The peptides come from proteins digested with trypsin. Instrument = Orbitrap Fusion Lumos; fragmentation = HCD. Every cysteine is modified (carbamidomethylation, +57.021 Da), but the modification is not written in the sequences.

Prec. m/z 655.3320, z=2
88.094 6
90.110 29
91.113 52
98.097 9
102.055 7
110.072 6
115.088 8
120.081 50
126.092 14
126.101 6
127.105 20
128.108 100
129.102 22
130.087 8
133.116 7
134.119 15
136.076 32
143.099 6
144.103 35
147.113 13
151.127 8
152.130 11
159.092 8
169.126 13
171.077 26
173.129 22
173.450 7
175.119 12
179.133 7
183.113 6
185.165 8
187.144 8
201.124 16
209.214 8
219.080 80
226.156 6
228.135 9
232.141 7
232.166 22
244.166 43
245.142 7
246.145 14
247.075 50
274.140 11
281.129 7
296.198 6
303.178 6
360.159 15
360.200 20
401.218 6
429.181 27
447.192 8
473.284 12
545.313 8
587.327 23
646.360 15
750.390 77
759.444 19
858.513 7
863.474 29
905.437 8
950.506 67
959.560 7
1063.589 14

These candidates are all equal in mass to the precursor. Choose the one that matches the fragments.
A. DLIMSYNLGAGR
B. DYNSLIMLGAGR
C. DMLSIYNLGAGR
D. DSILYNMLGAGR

C = DMLSIYNLGAGR. Matched b and y ion counts: 7 for A, 5 for B, 13 for C and 5 for D.

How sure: 99%
Ions assigned: [(136.076, "Y immonium"), (175.119, "y1"), (219.080, "a2"), (232.141, "y2"), (247.075, "b2"), (303.178, "y3"), (360.159, "b3"), (360.200, "y4"), (429.181, "b4-H2O"), (447.192, "b4"), (473.284, "y5"), (587.327, "y6"), (750.390, "y7"), (863.474, "y8"), (950.506, "y9"), (1063.589, "y10")]